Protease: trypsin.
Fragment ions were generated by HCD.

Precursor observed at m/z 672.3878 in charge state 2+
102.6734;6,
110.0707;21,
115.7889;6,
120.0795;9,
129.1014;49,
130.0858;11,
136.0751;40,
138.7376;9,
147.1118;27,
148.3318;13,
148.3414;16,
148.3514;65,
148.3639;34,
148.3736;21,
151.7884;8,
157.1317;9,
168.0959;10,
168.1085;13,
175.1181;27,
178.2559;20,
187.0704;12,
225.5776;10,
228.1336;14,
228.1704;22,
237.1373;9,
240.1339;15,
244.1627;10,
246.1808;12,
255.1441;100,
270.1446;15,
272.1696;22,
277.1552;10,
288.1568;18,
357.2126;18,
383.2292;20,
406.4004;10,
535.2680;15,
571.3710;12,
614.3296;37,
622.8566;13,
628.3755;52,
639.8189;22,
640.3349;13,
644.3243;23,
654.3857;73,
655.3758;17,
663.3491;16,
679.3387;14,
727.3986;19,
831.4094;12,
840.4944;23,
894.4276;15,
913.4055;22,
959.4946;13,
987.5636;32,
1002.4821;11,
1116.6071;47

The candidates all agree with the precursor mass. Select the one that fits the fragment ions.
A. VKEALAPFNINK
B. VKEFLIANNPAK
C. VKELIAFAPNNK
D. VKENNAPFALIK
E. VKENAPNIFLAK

Candidate B. Ion matches (b and y): 6 for A, 9 for B, 6 for C, 6 for D and 6 for E.

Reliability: confident
Peak labels: 120.0795 imm F | 129.1014 y1-H2O | 130.0858 y1-NH3 | 147.1118 y1 | 228.1704 b2 | 357.2126 b3 | 614.3296 y6 | 622.8566 y11++ | 727.3986 y7 | 840.4944 y8 | 987.5636 y9 | 1116.6071 y10